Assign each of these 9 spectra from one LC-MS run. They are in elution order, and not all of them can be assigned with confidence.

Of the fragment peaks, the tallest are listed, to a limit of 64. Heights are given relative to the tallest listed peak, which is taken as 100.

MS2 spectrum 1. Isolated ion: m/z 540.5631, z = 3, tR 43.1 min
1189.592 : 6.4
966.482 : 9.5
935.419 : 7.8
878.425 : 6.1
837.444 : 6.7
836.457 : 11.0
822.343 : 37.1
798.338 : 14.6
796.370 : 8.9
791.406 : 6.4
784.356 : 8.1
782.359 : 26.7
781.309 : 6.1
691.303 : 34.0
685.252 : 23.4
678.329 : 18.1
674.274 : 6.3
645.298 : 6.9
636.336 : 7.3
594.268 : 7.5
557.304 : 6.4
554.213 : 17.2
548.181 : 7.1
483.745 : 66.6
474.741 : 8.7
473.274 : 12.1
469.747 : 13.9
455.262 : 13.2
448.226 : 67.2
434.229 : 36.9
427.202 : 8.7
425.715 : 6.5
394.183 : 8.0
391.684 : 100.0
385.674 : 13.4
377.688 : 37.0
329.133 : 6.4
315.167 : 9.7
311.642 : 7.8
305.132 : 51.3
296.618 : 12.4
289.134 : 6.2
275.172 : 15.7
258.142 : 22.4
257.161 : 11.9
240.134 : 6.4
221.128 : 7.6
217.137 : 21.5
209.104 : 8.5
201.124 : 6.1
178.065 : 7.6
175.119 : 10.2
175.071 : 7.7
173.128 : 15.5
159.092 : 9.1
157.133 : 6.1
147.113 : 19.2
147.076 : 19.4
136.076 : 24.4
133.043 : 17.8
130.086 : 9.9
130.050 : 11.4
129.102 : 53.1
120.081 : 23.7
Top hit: ANAHC[Carbamidomethyl]MLMN[Ammonia-loss]FGDQK - toss-up; else ANAHC[Carbamidomethyl]MLMNFGDQ[Ammonia-loss]K - long shot
Positional isomers that this scan does not fully resolve.
Explained peaks (best match): 129.102 (y1-H2O) | 822.343 (y7) | 691.303 (y6) | 120.081 (imm F) | 685.252 (b6) | 258.142 (y2-NH3) | 147.113 (y1) | 133.043 (imm C(cam)) | 554.213 (b5) | 275.172 (y2) | 798.338 (b7) | 257.161 (y2-H2O) | 130.086 (y1-NH3) | 394.183 (b4) | 935.419 (y8) | 674.274 (y6-NH3) | 289.134 (y5-NH3²⁺) | 781.309 (b7-NH3)

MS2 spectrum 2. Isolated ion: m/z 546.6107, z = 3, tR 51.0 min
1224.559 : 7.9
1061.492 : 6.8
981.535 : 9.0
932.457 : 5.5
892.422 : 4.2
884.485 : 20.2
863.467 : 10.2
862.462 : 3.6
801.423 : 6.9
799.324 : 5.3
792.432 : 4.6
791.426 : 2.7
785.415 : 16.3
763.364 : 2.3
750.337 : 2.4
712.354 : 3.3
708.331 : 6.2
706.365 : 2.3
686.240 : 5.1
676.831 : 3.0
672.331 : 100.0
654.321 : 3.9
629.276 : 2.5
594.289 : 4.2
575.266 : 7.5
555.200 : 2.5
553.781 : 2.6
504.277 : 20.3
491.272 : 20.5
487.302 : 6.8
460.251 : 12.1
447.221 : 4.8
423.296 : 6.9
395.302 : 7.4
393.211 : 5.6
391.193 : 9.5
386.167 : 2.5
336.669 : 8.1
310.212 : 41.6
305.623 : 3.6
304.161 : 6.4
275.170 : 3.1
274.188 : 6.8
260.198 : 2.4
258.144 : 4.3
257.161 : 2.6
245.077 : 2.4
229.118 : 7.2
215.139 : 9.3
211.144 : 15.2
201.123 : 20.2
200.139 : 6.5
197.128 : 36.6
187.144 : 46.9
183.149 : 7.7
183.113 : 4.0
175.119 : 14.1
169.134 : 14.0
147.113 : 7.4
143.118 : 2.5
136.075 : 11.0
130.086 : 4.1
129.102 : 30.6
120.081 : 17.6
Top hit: TIAKYEMDT[Dehydrated]VLSER - toss-up; else TIAKYEMD[Dehydrated]TVLSER - toss-up
Positional isomers that this scan does not fully resolve.
Protein match: NTR domain-containing protein (A0A8C4F0G1)
Protein positions: 227-240
Organism: Dicentrarchus labrax
Explained peaks (best match): 187.144 (a2) | 197.128 (b2-H2O) | 504.277 (y4) | 175.119 (y1) | 136.075 (imm Y) | 391.193 (y3) | 215.139 (b2) | 1224.559 (y10) | 1061.492 (y9) | 304.161 (y2) | 932.457 (y8) | 712.354 (y12²⁺) | 676.831 (y11²⁺)

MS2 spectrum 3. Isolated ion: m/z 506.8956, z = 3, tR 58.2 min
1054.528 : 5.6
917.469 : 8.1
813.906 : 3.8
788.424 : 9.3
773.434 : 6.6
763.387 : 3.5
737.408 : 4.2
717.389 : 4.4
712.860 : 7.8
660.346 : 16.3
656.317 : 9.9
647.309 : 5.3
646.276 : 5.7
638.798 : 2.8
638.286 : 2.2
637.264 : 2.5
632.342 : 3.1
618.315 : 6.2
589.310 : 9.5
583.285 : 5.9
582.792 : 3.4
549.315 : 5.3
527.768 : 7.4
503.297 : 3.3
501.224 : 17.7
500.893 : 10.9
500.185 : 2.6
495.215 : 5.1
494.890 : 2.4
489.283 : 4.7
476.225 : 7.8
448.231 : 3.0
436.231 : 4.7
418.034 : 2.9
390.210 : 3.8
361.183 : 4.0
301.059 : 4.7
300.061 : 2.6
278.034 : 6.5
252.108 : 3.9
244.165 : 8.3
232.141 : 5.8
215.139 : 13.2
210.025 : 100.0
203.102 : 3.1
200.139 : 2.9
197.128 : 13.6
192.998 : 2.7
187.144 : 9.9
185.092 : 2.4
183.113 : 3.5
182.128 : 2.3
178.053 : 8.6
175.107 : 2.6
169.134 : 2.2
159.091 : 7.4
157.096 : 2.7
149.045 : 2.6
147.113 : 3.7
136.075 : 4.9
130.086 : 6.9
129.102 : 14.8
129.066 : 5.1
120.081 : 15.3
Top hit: QVSEYLEEIQSR plus a calcium ion in place of two protons (+37.947 Da), site not determined - long shot
Explained peaks: 501.224 (parent-NH3³⁺) | 500.893 (parent-H2O³⁺) | 646.276 (y10²⁺) | 136.075 (imm Y) | 390.210 (y3) | 503.297 (y4) | 632.342 (y5) | 200.139 (a2) | 637.264 (y10-H2O²⁺)

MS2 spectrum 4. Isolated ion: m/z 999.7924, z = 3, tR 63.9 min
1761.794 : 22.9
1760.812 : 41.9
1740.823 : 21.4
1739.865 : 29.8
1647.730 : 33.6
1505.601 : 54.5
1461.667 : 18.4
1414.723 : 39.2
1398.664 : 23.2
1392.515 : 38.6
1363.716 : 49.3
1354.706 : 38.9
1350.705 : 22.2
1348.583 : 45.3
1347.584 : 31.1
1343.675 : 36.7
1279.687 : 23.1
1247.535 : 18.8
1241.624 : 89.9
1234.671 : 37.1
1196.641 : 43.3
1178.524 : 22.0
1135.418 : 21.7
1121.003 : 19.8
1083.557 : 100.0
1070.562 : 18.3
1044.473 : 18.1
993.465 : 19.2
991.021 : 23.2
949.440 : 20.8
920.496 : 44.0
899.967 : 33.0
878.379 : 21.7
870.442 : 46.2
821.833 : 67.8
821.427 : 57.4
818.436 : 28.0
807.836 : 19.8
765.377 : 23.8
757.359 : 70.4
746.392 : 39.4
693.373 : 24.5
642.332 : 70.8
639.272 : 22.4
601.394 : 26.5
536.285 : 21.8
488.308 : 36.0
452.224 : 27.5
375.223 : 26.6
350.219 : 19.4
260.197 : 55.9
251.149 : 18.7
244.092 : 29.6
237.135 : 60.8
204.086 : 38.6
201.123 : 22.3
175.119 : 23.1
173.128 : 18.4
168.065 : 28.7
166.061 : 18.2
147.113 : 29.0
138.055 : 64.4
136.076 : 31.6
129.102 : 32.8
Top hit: EDC[Carbamidomethyl]C[Carbamidomethyl]ADRLN[Deamidated]GAEIHIGNSLLDGGAANPR at M+1 - very likely
Bond coverage: 10 of 27
Protein match: Fucose binding lectin (B5AXH0)
Protein positions: 90-117
Organism: Dicentrarchus labrax
Explained peaks: 1241.624 (y13) | 642.332 (y7) | 757.359 (y8) | 821.833 (b14²⁺) | 1505.601 (b13) | 870.442 (y9) | 746.392 (y15²⁺) | 1354.706 (y14) | 1392.515 (b12) | 244.092 (internal-N[Deamidated]GA) | 175.119 (y1) | 878.379 (b15²⁺) | 1135.418 (b9) | 1070.562 (y11)

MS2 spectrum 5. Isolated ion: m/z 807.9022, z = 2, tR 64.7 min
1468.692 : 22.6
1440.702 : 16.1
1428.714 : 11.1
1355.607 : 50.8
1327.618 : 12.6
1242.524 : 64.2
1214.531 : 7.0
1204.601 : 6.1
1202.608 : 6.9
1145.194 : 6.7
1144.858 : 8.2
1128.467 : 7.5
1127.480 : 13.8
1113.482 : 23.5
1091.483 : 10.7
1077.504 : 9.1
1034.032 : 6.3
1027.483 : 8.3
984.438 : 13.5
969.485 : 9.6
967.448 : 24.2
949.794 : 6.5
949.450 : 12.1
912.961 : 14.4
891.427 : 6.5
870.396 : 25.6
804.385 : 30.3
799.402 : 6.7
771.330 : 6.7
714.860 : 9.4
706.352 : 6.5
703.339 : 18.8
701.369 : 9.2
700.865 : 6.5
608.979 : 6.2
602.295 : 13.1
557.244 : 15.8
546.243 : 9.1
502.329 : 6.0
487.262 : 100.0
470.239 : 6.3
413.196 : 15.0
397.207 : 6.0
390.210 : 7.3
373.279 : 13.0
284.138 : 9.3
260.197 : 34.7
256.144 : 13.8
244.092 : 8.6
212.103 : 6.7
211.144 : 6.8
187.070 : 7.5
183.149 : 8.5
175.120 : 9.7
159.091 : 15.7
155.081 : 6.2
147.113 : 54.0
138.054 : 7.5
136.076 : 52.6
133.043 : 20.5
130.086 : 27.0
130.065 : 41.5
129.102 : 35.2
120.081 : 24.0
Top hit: C[Pyro-carbamidomethyl]LRPC[Carbamidomethyl]TVNEELIK - likely
Explained peaks: 1242.524 (b10) | 147.113 (y1) | 1355.607 (b11) | 129.102 (y1-H2O) | 260.197 (y2) | 130.086 (y1-NH3) | 870.396 (b7) | 1113.482 (b9) | 1468.692 (b12) | 133.043 (imm C(cam)) | 1440.702 (a12) | 557.244 (b9²⁺) | 413.196 (b3) | 984.438 (b8) | 373.279 (y3) | 1327.618 (a11) | 1214.531 (a10) | 1202.608 (y10) | 771.330 (b6) | 502.329 (y4)

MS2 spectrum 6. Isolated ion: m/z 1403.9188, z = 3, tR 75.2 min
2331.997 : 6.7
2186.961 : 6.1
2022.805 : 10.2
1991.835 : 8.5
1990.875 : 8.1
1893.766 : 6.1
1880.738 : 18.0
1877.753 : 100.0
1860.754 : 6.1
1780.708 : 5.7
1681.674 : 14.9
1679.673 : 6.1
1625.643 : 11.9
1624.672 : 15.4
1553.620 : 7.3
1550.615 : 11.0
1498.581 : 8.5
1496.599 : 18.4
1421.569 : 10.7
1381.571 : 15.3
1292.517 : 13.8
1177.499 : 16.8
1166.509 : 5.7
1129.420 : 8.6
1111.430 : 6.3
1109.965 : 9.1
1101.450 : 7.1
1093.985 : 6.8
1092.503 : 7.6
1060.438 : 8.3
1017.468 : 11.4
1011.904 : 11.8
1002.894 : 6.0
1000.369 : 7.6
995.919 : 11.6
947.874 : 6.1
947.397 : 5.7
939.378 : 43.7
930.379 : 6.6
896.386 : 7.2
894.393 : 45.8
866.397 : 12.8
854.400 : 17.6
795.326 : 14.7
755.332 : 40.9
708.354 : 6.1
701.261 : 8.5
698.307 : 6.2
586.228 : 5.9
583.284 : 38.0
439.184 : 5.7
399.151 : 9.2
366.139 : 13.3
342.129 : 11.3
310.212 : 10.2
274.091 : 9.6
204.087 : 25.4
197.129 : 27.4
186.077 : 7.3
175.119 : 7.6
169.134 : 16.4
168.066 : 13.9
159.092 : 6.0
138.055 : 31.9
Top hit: WEYC[Carbamidomethyl]RVPTC[Carbamidomethyl]EN[Deamidated]GAGPDEPVIPTEEEDC[Carbamidomethyl]YVGDGTSYR at M+1 - very likely
Bond coverage: 25 of 35
Protein match: Plasminogen (plg, A0A8C4EN30)
Protein positions: 334-369
Organism: Dicentrarchus labrax
Explained peaks: 1877.753 (y16) | 894.393 (b6) | 939.378 (y16²⁺) | 755.332 (y7) | 583.284 (y5) | 197.129 (internal-VP) | 1496.599 (b11) | 854.400 (y8) | 1177.499 (y10) | 169.134 (internal-VP-CO) | 1624.672 (b13) | 1381.571 (b10) | 1681.674 (b14) | 795.326 (b5) | 1292.517 (y11) | 866.397 (a6) | 1011.904 (b17²⁺) | 995.919 (y17²⁺) | 1017.468 (y9) | 342.129 (internal-PDE) | 1550.615 (y13) | 1421.569 (y12) | 310.212 (internal-PVI) | 2022.805 (b17) | 399.151 (internal-GPDE) | 1109.965 (b19²⁺) | 701.261 (internal-PTEEED) | 1060.438 (b18²⁺) | 175.119 (y1) | 1092.503 (b8) | 1553.620 (b12) | 1101.450 (b19-NH3²⁺) | 1093.985 (y19²⁺) | 2331.997 (b20) | 930.379 (y16-H2O²⁺) | 698.307 (y6) | 1893.766 (b16) | 1679.673 (y14) | 1860.754 (y16-NH3) | 2186.961 (y19) | 159.092 (imm W) | 1002.894 (b17-H2O²⁺) | 947.397 (b16²⁺) | 1166.509 (b20²⁺) | 439.184 (b6-NH3²⁺) | 1780.708 (y15)

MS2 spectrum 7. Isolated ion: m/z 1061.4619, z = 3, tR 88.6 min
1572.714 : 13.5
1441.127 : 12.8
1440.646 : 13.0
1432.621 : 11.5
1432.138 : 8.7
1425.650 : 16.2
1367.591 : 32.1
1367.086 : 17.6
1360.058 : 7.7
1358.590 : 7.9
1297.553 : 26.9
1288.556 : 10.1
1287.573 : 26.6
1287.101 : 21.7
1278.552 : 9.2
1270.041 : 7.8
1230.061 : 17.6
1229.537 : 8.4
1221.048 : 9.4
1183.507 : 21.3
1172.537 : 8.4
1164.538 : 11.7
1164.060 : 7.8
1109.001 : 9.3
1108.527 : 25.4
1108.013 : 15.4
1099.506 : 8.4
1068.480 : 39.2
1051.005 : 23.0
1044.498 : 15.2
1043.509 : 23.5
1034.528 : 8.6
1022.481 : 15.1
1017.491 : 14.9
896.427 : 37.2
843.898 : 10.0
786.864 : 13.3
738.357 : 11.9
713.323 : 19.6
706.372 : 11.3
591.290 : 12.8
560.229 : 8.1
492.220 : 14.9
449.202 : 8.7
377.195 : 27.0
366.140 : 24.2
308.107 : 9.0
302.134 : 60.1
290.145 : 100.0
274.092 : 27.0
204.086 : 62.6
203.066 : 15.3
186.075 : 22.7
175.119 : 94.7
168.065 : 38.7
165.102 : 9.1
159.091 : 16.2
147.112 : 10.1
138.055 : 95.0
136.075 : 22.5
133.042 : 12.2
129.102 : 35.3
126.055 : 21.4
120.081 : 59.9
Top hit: SDVFC[Carbamidomethyl]DNENGPNFLFKNN[Deamidated]GDGTFVDMAR at M+1 - very likely
Bond coverage: 19 of 27
Explained peaks: 175.119 (y1) | 302.134 (b3) | 120.081 (imm F) | 1068.480 (y10) | 896.427 (y8) | 1367.591 (y24²⁺ M+1) | 377.195 (y3) | 1297.553 (y12) | 1051.005 (y19²⁺) | 1183.507 (y11) | 713.323 (y13²⁺) | 1367.086 (y24²⁺) | 1425.650 (y13) | 1108.013 (y20²⁺) | 203.066 (b2) | 1022.481 (y18²⁺) | 492.220 (y4) | 1572.714 (y14) | 786.864 (y14²⁺) | 591.290 (y5) | 133.042 (imm C(cam)) | 738.357 (y6) | 1221.048 (y22-NH3²⁺) | 1278.552 (y23-NH3²⁺) | 308.107 (internal-FC[Carbamidomethyl]) | 449.202 (b4) | 1099.506 (y20-NH3²⁺) | 1229.537 (y22²⁺) | 1172.537 (y21²⁺) | 1358.590 (y24-NH3²⁺)

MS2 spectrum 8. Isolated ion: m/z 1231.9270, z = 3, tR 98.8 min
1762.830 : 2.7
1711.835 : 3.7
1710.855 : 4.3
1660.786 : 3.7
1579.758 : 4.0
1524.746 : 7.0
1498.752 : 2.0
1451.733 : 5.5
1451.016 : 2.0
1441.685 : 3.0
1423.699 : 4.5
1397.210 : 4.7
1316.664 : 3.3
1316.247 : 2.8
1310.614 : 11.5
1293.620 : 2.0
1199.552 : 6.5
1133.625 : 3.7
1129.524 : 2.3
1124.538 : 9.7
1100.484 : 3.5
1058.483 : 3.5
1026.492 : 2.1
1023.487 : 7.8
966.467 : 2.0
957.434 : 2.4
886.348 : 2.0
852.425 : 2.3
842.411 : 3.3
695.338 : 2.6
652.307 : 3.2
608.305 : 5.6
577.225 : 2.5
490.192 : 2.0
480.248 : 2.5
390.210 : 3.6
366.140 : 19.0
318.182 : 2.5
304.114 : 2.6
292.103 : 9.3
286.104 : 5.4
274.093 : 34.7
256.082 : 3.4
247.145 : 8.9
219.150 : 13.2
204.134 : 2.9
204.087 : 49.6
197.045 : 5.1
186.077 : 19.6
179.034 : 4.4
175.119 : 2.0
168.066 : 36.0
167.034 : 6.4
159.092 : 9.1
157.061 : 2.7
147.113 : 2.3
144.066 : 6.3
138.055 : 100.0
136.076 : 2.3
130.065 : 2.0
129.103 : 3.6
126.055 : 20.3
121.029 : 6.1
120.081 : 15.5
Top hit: GTHGSGSNGMTLVLEQGDQISVTLWTGNSIFDQSR at M+1 - very likely
Bond coverage: 15 of 34
Protein match: C1q domain-containing protein (LOC127368400, A0A8P4KRU9)
Protein positions: 151-185
Organism: Dicentrarchus labrax
Explained peaks: 120.081 (imm F) | 1310.614 (y11) | 1124.538 (y10) | 159.092 (imm W) | 1023.487 (y9) | 1524.746 (y13) | 1199.552 (b13) | 1423.699 (y12) | 1710.855 (y15) | 390.210 (y3) | 1100.484 (b12) | 652.307 (y5) | 1441.685 (b15) | 852.425 (y7) | 886.348 (b10) | 966.467 (y8) | 175.119 (y1)

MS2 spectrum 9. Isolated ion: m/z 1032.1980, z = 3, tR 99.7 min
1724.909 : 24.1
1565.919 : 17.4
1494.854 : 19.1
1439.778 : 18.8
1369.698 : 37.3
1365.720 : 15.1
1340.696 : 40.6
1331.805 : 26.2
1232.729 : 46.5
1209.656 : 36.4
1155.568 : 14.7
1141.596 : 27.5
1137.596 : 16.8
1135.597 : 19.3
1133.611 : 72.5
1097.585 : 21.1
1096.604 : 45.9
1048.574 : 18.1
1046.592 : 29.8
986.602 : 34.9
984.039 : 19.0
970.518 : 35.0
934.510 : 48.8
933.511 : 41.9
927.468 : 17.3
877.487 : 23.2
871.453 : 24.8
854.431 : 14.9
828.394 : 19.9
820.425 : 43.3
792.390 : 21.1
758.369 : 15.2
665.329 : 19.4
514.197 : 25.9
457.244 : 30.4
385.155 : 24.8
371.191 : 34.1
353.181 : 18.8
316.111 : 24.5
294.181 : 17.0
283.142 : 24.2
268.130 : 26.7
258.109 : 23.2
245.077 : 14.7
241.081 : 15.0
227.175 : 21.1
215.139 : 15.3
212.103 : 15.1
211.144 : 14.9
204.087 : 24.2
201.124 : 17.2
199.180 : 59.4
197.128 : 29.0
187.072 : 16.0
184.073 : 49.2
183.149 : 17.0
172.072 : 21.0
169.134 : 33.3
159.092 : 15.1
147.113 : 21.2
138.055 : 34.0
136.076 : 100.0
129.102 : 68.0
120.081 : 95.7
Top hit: TNGKIDELVGNLDPSTVMYLISYIYFK at M+1 - near certain
Bond coverage: 14 of 26
Protein match: Thyroxine-binding globulin (LOC127375470, A0A8P4KNY5)
Protein positions: 187-213
Organism: Dicentrarchus labrax
Explained peaks: 136.076 (imm Y) | 120.081 (imm F) | 129.102 (y1-H2O) | 934.510 (y7 M+1) | 820.425 (y6) | 933.511 (y7) | 1340.696 (y10) | 1369.698 (b13) | 1209.656 (y9) | 970.518 (b9) | 457.244 (y3) | 1046.592 (y8) | 1141.596 (b11) | 871.453 (b8) | 1724.909 (y14) | 147.113 (y1) | 1439.778 (y11) | 294.181 (y2) | 1137.596 (b21²⁺) | 758.369 (b7) | 854.431 (b8-NH3)

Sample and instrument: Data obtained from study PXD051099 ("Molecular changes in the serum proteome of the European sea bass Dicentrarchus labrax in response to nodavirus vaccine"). The sample comes from Dicentrarchus labrax. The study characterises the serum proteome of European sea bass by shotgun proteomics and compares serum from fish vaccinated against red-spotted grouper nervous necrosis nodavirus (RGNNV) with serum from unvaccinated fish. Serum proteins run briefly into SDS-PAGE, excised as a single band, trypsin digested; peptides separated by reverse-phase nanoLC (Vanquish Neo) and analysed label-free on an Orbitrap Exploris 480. Recorded for this sample: material: blood serum. The digesting enzyme was trypsin. Acquisition was done on Orbitrap Exploris 480.